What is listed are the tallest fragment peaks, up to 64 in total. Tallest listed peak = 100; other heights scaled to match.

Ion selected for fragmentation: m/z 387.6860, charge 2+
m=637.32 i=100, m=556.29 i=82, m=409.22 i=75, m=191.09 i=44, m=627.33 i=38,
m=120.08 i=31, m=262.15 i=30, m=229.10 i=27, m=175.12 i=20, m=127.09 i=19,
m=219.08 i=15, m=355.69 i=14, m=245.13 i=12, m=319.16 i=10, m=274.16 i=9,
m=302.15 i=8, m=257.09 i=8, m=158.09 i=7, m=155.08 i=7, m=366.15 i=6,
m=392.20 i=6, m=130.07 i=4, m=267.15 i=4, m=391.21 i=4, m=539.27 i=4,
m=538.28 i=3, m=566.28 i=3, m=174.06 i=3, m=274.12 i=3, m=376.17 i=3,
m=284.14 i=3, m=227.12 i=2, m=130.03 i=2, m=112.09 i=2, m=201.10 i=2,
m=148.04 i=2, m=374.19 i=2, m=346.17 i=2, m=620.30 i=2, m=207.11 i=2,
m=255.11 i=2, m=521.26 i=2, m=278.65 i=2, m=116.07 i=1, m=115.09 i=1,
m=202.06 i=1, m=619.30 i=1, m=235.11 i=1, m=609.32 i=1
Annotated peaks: 112.09 -> imm R-NH3, 120.08 -> imm F, 155.08 -> b2-CH4SO, 158.09 -> y1-NH3, 175.12 -> y1, 191.09 -> a2, 207.11 -> internal FS-CO, 219.08 -> b2, 235.11 -> internal FS, 245.13 -> y2-NH3, 262.15 -> y2, 278.65 -> y4^2, 302.15 -> b3-CH4SO, 355.69 -> prec-CH4SO^2, 366.15 -> b3, 391.21 -> y3-H2O, 392.20 -> y3-NH3, 409.22 -> y3, 538.28 -> y4-H2O, 539.27 -> y4-NH3, 556.29 -> y4, 609.32 -> y5-H2O, 627.33 -> y5
Interpretation: M[Oxidation]AFFSR
Assignment confidence: very strong
Alternative assignments: nothing close
PTMs: oxidation on M1
Formula: C35H51N9O9S
Monoisotopic mass: 773.3530 Da
Intensity explained: 65%
Bonds covered: 5 of 5
Observed mass: 773.357 Da
Residues the ladder does not order: none

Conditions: Sample species: Homo sapiens. Protease for the digest: trypsin. Fragmentation used: HCD.